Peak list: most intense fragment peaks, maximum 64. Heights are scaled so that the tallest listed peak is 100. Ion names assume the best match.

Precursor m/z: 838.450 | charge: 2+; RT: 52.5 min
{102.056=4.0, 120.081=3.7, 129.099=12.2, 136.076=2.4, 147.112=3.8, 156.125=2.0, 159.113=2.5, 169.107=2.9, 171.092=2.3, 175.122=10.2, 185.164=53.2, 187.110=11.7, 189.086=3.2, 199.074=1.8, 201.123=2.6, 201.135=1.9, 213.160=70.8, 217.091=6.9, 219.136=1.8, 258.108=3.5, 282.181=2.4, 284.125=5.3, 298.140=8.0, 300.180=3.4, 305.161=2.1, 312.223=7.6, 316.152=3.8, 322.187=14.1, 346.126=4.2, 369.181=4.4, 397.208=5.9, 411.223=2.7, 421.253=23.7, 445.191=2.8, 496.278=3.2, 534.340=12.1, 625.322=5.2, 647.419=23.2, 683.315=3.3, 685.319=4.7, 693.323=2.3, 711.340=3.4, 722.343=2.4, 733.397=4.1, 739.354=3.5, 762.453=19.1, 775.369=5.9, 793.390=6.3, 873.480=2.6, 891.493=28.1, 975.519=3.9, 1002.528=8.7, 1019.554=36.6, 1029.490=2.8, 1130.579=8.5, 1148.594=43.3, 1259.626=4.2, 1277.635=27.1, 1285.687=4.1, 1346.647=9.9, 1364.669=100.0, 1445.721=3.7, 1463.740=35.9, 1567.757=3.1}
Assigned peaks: y1+ = 175.122; y2+ = 322.187; y3+ = 421.253; y4+ = 534.340; y5+ = 647.419; y6+ = 762.453; y7+ = 891.493; y8+ = 1019.554; y9+ = 1148.594; y10+ = 1277.635; y11+ = 1364.669; y12+ = 1463.740; b2+ = 213.160; b3+ = 312.223; y2-NH3+ = 305.161; y7-H2O+ = 873.480; y8-NH3+ = 1002.528; y9-H2O+ = 1130.579; y10-H2O+ = 1259.626; y11-H2O+ = 1346.647; y12-H2O+ = 1445.721; a2+ = 185.164; int EQ = 258.108; int VSE-H2O = 298.140; int VSE = 316.152; int SEE = 346.126; int VSEE = 445.191; imm(E) = 102.056; imm(F) = 120.081
Potential peptides:
* VLVSEEQEDLIVFR: 99%
Formula: C75H122N18O25
Calculated monoisotopic mass: 1674.8829 Da
Share of listed intensity explained: 80%
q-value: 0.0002
Observed mass: 1674.885 Da
Order taken from the database: V1-L2

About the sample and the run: The proteins had been digested by trypsin.